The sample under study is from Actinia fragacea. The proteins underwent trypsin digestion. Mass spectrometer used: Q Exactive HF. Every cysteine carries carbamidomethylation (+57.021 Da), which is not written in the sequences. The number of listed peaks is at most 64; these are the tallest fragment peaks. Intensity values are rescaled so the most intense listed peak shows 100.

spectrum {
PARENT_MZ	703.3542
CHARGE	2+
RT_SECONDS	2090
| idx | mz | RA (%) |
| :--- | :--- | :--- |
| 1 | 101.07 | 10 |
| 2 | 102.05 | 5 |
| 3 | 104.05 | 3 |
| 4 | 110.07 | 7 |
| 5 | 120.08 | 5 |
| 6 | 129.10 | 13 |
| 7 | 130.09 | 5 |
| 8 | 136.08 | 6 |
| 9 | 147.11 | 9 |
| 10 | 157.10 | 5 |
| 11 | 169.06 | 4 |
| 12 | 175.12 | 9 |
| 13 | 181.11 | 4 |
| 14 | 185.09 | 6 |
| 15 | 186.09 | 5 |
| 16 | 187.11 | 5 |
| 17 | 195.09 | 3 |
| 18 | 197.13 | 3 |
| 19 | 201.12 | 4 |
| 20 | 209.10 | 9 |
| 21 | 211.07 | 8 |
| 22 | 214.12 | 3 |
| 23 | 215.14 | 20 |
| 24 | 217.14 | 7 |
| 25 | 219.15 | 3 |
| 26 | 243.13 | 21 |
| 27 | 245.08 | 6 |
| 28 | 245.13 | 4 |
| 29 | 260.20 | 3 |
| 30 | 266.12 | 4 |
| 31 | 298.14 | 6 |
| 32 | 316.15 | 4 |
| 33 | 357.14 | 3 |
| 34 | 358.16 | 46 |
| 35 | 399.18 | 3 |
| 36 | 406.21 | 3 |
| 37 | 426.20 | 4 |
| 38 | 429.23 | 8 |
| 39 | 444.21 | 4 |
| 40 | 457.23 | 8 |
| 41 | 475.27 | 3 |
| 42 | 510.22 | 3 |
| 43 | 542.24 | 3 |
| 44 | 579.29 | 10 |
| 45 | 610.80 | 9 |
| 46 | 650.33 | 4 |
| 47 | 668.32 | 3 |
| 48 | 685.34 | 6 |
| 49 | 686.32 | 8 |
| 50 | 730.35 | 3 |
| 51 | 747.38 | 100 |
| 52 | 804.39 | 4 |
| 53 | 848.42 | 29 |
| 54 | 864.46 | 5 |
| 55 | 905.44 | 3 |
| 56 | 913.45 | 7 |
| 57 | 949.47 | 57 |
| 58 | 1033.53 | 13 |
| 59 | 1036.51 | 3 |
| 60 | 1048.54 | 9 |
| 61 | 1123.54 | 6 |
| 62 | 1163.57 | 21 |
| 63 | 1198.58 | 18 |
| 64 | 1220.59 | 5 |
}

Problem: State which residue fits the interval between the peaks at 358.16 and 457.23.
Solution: The peaks are 99.07 apart, matching valine (V) with residue mass 99.07.

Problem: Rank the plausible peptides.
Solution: LEDVTTPAPYSGR
Match confidence: 0.99
Other candidates: n/a

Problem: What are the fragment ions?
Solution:
m/z 747.38: y(7)
m/z 949.47: y(9)
m/z 358.16: b(3)
m/z 848.42: y(8)
m/z 243.13: b(2)
m/z 1163.57: y(11)
m/z 215.14: a(2)
m/z 579.29: y(5)
m/z 1048.54: y(10)
m/z 175.12: y(1)
m/z 429.23: a(4)
m/z 457.23: b(4)
m/z 136.08: Y immonium
m/z 298.14: DVT-18 internal
m/z 245.08: ED internal
m/z 102.05: E immonium
m/z 650.33: y(6)
m/z 316.15: DVT internal
m/z 201.12: VT internal
m/z 730.35: y(7)-17

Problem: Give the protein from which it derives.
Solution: Scavenger receptor cysteine-rich type 1 protein M130-like (LOC116306028, A0A6P8IWY9, Actinia tenebrosa), residues 706 to 718 (shared; other genes: 3).

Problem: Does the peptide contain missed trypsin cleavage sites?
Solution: The peptide contains none.

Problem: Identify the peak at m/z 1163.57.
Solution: The signal at m/z 1163.57 corresponds to y(11), namely the last 11 residues (DVTTPAPYSGR), charge 1+.